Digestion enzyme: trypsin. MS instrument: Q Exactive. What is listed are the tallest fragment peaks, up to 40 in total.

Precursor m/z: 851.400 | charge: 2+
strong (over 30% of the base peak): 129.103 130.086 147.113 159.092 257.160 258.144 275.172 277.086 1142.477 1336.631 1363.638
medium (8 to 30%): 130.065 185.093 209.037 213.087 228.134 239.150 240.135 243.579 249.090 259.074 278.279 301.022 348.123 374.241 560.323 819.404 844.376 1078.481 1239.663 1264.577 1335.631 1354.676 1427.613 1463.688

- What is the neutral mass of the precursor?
  Neutral mass: 1700.785 Da; formula: (m/z − 1.00728) × 2.

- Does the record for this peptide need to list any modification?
  Yes, as follows: oxidation on M1.

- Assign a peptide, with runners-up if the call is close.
  #1 M[Oxidation]EADSTTRYAWVQK	confident

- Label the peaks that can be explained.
  y1 = 147.113; y2 = 275.172; y3 = 374.241; y4 = 560.323; y10 = 1239.663; y11 = 1354.676; b2 = 277.086; b3 = 348.123; b10 = 1142.477; b12 = 1427.613; y1-H2O = 129.103; y1-NH3 = 130.086; y2-H2O = 257.160; y2-NH3 = 258.144; b2-CH4SO = 213.087; b2-H2O = 259.074; b8-CH4SO = 844.376; b10-CH4SO = 1078.481; b12-CH4SO = 1363.638; a2 = 249.090; prec-CH4SO(2+) = 819.404; int VQ = 228.134; imm(W) = 159.092

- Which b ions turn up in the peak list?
  b2, b3, b10 and b12.

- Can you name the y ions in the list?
  y1, y2, y3, y4, y10 and y11.

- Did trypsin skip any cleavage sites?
  The count is 1, after R8.